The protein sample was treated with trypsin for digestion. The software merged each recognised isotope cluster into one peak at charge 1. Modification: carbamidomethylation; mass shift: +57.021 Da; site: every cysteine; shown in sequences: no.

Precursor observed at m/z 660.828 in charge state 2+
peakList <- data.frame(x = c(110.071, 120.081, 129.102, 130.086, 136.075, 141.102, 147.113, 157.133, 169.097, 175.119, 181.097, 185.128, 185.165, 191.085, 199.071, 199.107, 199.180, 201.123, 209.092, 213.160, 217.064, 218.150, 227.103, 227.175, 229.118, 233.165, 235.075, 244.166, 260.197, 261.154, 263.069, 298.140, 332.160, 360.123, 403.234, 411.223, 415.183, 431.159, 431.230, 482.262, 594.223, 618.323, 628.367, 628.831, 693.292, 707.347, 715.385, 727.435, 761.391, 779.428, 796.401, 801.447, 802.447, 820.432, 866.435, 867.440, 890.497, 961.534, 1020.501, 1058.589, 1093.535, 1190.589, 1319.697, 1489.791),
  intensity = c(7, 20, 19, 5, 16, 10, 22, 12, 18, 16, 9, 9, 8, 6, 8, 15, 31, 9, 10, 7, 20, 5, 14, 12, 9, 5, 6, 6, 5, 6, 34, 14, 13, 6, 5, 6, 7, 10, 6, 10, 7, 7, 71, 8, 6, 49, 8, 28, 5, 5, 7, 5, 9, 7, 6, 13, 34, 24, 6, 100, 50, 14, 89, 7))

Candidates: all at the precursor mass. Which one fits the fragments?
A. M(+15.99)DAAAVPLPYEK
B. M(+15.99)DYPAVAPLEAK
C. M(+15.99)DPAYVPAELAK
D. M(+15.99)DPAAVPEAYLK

C, i.e. M(+15.99)DPAYVPAELAK. Matched b and y ions stand at 3 for A, 8 for B, 12 for C and 8 for D.

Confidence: confident
Fragment annotation:
mz,ion
129.102,y1-H2O
130.086,y1-NH3
136.075,imm. Y
147.113,y1
199.071,b2-CH4SO
201.123,y2-NH3
218.150,y2
235.075,a2
263.069,b2
298.140,internal PAE
332.160,internal PAY
360.123,b3
411.223,internal PAEL
431.159,b4
431.230,internal PAYV
482.262,internal PAELA
594.223,b5
628.367,y6
628.831,precursor-CH4SO 2+
693.292,b6
727.435,y7
890.497,y8
961.534,y9
1058.589,y10